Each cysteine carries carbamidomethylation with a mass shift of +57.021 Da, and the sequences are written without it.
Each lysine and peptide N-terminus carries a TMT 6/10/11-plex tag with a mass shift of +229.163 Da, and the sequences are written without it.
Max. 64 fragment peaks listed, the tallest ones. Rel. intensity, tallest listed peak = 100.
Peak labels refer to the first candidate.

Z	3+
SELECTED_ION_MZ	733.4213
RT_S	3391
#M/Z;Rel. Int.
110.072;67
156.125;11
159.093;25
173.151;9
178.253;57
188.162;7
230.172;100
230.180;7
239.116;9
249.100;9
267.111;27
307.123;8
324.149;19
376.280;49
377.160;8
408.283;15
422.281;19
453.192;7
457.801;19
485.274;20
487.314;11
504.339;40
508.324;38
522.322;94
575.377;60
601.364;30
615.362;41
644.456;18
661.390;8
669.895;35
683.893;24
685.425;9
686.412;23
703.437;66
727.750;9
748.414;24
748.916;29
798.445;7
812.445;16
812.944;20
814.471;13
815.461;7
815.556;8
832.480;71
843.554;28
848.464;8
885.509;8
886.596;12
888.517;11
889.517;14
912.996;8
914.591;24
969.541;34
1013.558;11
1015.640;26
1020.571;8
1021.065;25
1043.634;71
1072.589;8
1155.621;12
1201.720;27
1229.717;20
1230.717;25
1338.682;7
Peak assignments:
376.28 → y1 +K
504.34 → y2 +Q
575.38 → y3 +A
703.44 → y4 +Q
832.48 → y5 +E
969.54 → y6 +H
485.27 → y6(2+)
1155.62 → y7 +W
644.46 → b2 +GK
843.55 → b4 +AQ
422.28 → b4(2+)
914.59 → b5 +A
457.80 → b5(2+)
1043.63 → b6 +E
522.32 → b6(2+)
1229.72 → b7 +W
615.36 → b7(2+)
683.89 → b8(2+) +H
748.41 → b9(2+) +E
812.45 → b10(2+) +Q
487.31 → y2-17
685.43 → y4-18
686.41 → y4-17
814.47 → y5-18
815.46 → y5-17
1338.68 → y9-17
815.56 → a4
886.60 → a5
1015.64 → a6
1201.72 → a7
727.75 → p-17(3+)
239.12 → internal HE-28
249.10 → internal HE-18
267.11 → internal HE
324.15 → internal WH
453.19 → internal EWH
110.07 → imm(H)
159.09 → imm(W)
230.17 → cleaved tag
748.92 → b9(2+) 13C
812.94 → b10(2+) 13C
1230.72 → b7 13C
Possible peptides:
1) GKAQAEWHEQAQK, probability 99%
Molecular formula: C89[13C]12H159N24[15N]3O27
Calculated monoisotopic mass: 2197.2212 Da
Mass error: +9.5 ppm
Intensity explained: 79%
Bonds covered: 10 of 12
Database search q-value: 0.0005
Species: Desulfitobacterium hafniense
Order not shown by the fragments: G1-K2, A3-Q4

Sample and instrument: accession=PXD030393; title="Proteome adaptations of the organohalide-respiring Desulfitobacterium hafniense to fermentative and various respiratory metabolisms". The sample comes from Desulfitobacterium hafniense DCB-2. Proteolytic enzyme: trypsin. Fragment spectra were generated by HCD and measured on Orbitrap Fusion Lumos.